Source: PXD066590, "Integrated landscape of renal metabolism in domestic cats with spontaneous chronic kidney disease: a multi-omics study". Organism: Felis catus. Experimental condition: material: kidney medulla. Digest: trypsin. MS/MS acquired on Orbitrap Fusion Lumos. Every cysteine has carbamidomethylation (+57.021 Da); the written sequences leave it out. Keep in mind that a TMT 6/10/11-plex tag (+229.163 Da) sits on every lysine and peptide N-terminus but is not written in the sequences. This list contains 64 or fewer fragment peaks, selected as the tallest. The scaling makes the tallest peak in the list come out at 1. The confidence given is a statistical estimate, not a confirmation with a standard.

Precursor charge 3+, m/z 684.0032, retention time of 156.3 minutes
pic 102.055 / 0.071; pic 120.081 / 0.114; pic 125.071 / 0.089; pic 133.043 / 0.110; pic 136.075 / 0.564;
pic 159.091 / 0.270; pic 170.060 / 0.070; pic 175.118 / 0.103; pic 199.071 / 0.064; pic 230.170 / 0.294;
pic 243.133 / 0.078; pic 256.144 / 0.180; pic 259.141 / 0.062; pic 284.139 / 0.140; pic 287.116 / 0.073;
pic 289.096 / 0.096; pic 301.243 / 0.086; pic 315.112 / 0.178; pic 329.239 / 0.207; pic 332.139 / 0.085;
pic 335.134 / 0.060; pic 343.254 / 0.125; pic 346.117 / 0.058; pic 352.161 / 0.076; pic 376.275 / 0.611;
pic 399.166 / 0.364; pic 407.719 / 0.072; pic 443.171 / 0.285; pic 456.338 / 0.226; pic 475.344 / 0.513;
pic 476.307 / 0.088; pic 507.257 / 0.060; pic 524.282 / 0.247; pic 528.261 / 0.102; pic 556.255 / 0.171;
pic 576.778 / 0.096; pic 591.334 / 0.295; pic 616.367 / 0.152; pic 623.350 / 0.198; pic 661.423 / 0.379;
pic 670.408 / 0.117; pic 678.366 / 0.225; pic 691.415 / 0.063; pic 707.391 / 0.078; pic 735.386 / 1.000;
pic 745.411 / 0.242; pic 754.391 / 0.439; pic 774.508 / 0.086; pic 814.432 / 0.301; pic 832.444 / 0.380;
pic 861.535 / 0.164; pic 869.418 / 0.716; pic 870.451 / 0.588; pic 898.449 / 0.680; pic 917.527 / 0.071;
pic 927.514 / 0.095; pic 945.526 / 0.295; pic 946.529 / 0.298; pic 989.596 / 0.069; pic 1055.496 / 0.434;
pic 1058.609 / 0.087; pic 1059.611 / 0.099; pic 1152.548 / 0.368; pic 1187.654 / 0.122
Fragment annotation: F immonium (120.08), Y immonium (136.08), W immonium (159.09), y1 (175.12), intact tag (230.17), PW-CO internal (256.14), y2-NH3 (259.14), PW internal (284.14), a1 (301.24), b1 (329.24), PWD internal (399.17), b2 (476.31), y4-NH3 (507.26), y4 (524.28), y9^2 (576.78), b3 (591.33), y5 (623.35), b4 (678.37), a5 (707.39), b5 (735.39), y6 (754.39), y7 (869.42), a6 (870.45), b6 (898.45), y8 (1055.50), y9 (1152.55)
Proposed sequence: VFDSGYPWDMVFTTR
How sure: 0.99
Lower-ranked matches: n/a
Modifications: only the fixed ones
Formula: C93[13C]4H137N20[15N]O26S
Precursor mass error: +0.4 ppm
Intensity explained: 56%
Protein: Dimethylaniline monooxygenase [N-oxide-forming] (FMO1, A0ABI7WAA9)
Position in protein: 224-238
Measured neutral mass: 2048.988 Da